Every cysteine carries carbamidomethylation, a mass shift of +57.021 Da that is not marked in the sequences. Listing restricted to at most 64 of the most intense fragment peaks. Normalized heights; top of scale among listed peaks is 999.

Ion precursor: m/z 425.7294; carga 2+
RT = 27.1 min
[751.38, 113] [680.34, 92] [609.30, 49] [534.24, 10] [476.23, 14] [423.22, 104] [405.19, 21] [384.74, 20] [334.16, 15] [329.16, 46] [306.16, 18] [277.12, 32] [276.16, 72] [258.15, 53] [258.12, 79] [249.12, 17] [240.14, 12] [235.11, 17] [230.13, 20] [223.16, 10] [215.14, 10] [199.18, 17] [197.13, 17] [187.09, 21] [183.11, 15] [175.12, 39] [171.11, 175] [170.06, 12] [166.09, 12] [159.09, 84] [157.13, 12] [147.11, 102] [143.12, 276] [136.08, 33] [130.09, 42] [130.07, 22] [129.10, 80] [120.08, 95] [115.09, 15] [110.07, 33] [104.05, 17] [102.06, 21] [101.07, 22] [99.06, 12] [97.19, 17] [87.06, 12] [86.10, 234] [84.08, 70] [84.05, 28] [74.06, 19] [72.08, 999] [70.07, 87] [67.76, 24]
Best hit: VAAWFEK
Confidence in the match: 0.99
Mods: none; Calculated monoisotopic mass: 849.4385 Da; Matched intensity: 78%; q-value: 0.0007; Source protein: Glutathione S-transferase delta (GSTD1, E7BTM5)
Explained peaks:
ion	m/z
immonium V	72.08
immonium E-18	84.05
immonium K-17	84.08
immonium E	102.06
immonium F	120.08
y1-18	129.10
y1-17	130.09
a2	143.12
y1	147.11
immonium W	159.09
b2	171.11
internal AW-28	230.13
internal FE-28	249.12
internal AW	258.12
y2-18	258.15
y2	276.16
internal FE	277.12
internal WF-28	306.16
internal AAW	329.16
internal WF	334.16
internal AWF	405.19
y3	423.22
internal AAWF	476.23
internal AWFE	534.24
y4	609.30
y5	680.34
y6	751.38

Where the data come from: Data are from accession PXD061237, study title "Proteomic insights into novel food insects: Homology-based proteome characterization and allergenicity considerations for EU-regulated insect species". Sample details: material: dried whole insect powder. Protease used: trypsin. Data acquired on Q Exactive HF.